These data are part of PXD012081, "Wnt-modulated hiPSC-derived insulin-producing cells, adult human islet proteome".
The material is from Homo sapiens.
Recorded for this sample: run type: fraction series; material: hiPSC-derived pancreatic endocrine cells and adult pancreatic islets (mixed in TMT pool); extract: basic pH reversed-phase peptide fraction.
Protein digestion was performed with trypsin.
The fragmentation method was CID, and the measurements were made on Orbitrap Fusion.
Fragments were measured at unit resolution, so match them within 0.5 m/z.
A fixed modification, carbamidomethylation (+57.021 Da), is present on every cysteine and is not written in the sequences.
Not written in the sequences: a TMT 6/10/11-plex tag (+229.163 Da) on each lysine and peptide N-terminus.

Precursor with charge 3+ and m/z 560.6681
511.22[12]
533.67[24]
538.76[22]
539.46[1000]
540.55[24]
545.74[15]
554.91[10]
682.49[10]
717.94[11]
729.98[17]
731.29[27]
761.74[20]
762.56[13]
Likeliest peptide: KM(+15.99)QSTLISAAR
ID confidence: 90%
PTMs: oxidation on M2
Elemental formula: C66[13C]8H132N18[15N]2O21S
Mass error: +1.1 ppm
Backbone bonds with an ion: 1 of 10
Species: Homo sapiens
Neutral mass: 1678.982 Da
Annotation:
y7: 731.29